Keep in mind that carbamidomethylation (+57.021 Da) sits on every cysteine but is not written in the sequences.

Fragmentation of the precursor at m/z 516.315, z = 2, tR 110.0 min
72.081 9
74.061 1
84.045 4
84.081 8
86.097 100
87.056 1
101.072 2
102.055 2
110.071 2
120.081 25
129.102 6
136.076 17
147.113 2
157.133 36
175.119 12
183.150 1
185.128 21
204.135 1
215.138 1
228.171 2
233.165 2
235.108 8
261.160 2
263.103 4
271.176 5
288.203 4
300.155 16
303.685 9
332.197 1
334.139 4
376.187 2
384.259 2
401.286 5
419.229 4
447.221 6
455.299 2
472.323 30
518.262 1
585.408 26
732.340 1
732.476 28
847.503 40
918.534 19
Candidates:
* LADFLALLR	very high, 99%
Modified residues: none | Formula: C49H82N12O12 | Theoretical neutral mass: 1030.6175 Da | Bond coverage: 8 of 8 | Taxon: Streptococcus mutans | Observed mass: 1030.615 Da | Residues the ladder does not order: none
Peak assignments: 175.12 = y1 +R | 288.20 = y2 +L | 401.29 = y3 +L | 472.32 = y4 +A | 585.41 = y5 +L | 732.48 = y6 +F | 847.50 = y7 +D | 918.53 = y8 +A | 185.13 = b2 +LA | 300.16 = b3 +D | 447.22 = b4 +F | 271.18 = y2-NH3 | 384.26 = y3-NH3 | 455.30 = y4-NH3 | 157.13 = a2 | 419.23 = a4 | 233.17 = int FL-CO | 235.11 = int DF-CO | 261.16 = int FL | 263.10 = int DF | 332.20 = int FLA | 334.14 = int ADF | 376.19 = int DFL | 86.10 = imm(L/I) | 120.08 = imm(F)

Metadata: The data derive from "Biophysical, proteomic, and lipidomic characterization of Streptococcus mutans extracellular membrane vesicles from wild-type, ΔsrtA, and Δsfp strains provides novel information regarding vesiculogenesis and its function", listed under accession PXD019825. Taxonomy: Streptococcus mutans serotype C. Digestion protease: trypsin. What were the spectra measured on? Q Exactive HF.